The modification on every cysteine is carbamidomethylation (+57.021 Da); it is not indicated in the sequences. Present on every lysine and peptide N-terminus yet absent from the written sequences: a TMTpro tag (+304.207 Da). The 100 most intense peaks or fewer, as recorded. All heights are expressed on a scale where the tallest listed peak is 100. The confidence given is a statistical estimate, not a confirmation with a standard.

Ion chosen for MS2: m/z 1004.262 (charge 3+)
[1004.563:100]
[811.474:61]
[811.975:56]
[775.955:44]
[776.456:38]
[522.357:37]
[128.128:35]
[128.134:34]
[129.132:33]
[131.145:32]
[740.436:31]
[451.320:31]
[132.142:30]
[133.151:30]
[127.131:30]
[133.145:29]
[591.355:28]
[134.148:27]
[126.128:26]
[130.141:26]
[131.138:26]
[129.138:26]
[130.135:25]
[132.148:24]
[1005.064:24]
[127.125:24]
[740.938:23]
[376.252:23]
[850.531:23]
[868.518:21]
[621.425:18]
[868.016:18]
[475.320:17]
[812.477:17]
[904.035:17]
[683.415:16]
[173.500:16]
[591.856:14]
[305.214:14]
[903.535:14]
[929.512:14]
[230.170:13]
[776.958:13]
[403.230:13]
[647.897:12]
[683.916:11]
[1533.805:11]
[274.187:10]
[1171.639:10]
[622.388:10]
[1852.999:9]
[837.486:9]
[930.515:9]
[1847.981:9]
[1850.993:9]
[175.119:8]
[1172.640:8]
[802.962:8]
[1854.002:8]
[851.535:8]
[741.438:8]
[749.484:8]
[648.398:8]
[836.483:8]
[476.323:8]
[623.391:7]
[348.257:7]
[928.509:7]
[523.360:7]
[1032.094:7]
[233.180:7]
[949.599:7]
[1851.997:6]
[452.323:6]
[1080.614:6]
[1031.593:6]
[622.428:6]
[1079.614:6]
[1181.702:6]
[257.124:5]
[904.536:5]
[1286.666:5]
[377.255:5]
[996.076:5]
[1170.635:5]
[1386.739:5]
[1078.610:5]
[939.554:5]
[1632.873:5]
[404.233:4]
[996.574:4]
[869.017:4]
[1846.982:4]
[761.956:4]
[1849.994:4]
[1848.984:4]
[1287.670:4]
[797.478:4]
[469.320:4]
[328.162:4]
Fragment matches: 451.32 -> y(1) +K, 522.36 -> y(2) +A, 621.43 -> y(3) +V, 749.48 -> y(4) +Q, 850.53 -> y(5) +T, 949.60 -> y(6) +V, 469.32 -> b(3) 2+ +SKL, 1181.70 -> b(5) +ED, 591.36 -> b(5) 2+, 647.90 -> b(6) 2+ +I, 683.42 -> b(7) 2+ +A, 740.44 -> b(8) 2+ +N, 775.96 -> b(9) 2+ +A, 811.47 -> b(10) 2+ +A, 868.02 -> b(11) 2+ +L, 903.54 -> b(12) 2+ +A, 996.08 -> b(14) 2+ +AN, 1031.59 -> b(15) 2+ +A, 802.96 -> b(10)-NH3 2+, 257.12 -> int. ANA, 328.16 -> int. ANAA, 305.21 -> whole tag, 126.13 -> tag reporter, 127.13 -> tag reporter, 127.13 -> tag reporter, 128.13 -> tag reporter, 128.13 -> tag reporter, 129.13 -> tag reporter, 129.14 -> tag reporter, 130.14 -> tag reporter, 130.14 -> tag reporter, 131.14 -> tag reporter, 131.15 -> tag reporter, 132.14 -> tag reporter, 132.15 -> tag reporter, 133.15 -> tag reporter, 133.15 -> tag reporter, 134.15 -> tag reporter, 452.32 -> y(1) isotope, 523.36 -> y(2) isotope, 591.86 -> b(5) 2+ isotope, 622.43 -> y(3) isotope, 648.40 -> b(6) 2+ isotope, 683.92 -> b(7) 2+ isotope, 740.94 -> b(8) 2+ isotope, 741.44 -> b(8) 2+ 2nd isotope, 776.46 -> b(9) 2+ isotope, 776.96 -> b(9) 2+ 2nd isotope, 811.98 -> b(10) 2+ isotope, 812.48 -> b(10) 2+ 2nd isotope, 851.54 -> y(5) isotope, 868.52 -> b(11) 2+ isotope, 869.02 -> b(11) 2+ 2nd isotope, 904.04 -> b(12) 2+ isotope, 904.54 -> b(12) 2+ 2nd isotope, 996.57 -> b(14) 2+ isotope, 1032.09 -> b(15) 2+ isotope
Proposed peptides:
1) SKLEDIANAALAANAVTQVAK (prob. 99%)
Calculated monoisotopic mass: 3009.7644 Da
Matched intensity: 71%
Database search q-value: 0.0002
Taxon: Rattus norvegicus
Observed mass: 3009.764 Da
Further peaks fit a co-eluting peptide: AVFVDLEPTVIDEVR, charge 2, m/z 1003.56; its peaks: 175.12 -> y(1), 274.19 -> y(2), 403.23 -> y(3), 475.32 -> b(2), 622.39 -> b(3), 836.48 -> b(5), 928.51 -> y(8), 1078.61 -> b(7), 1170.64 -> y(10)

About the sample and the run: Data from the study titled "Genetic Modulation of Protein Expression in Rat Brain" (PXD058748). The sample originates from Rattus norvegicus. The sample: material: whole brain. Digestion enzyme: trypsin. The fragmentation method was HCD, and the measurements were made on Orbitrap Fusion.